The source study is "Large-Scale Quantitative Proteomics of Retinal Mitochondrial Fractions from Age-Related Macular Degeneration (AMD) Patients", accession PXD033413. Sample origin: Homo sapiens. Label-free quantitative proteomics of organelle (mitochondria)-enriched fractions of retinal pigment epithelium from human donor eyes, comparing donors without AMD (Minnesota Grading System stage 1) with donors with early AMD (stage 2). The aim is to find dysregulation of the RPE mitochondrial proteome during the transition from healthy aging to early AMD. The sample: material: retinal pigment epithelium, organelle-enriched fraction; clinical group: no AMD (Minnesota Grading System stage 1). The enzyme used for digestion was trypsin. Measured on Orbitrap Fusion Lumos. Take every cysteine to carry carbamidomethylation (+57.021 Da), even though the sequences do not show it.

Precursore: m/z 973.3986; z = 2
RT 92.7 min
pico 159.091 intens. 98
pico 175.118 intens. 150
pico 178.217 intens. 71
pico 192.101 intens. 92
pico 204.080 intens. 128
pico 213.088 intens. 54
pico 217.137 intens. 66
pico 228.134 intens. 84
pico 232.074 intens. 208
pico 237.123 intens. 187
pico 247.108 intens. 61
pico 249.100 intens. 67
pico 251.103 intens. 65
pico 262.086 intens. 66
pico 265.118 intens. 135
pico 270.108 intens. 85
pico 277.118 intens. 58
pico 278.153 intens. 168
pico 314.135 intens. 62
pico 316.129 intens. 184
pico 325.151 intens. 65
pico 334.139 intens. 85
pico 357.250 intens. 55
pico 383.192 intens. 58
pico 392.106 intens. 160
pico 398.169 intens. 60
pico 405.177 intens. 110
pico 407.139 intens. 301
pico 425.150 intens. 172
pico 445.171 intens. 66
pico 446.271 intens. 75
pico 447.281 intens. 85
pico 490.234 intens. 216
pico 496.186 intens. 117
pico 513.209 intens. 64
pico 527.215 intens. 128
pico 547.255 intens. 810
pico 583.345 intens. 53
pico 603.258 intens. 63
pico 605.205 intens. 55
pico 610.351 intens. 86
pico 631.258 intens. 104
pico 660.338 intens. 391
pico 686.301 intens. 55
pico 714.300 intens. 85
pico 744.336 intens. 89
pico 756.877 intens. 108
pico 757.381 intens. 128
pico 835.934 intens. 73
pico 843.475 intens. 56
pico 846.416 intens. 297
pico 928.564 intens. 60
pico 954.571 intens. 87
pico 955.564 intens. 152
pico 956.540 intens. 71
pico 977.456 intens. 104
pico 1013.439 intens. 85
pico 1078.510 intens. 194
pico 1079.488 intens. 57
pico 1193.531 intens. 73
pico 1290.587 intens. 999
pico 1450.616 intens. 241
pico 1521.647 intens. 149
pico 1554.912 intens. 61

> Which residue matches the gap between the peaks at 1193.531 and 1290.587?
They sit 97.056 apart, and that matches proline (P) (residue mass 97.053).

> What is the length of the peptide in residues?
Peptide length = 16 residues.

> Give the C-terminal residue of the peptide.
K, lysine.

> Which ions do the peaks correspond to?
ion	m/z
y2 +MK	278.15
y4 +PD	490.23
y5 +G	547.26
y6 +L	660.34
y7 +W	846.42
y8 +M	977.46
y9 +T	1078.51
y10 +D	1193.53
y11 +P	1290.59
y12 +C	1450.62
y13 +A	1521.65
b2 +YT	265.12
b3 +C	425.15
b4 +A	496.19
b2-H2O	247.11
b3-H2O	407.14
a2	237.12
int. CA-CO	204.08
int. PD	213.09
int. CA	232.07
int. TC	262.09
int. GPD	270.11
int. PDT	314.14
int. LGPD	383.19
int. CAC	392.11
int. PDTMW	631.26
int. PDTMWL	744.34
Imm-W	159.09

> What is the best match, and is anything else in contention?
- YTCACPDTMWLGPDMK - near certain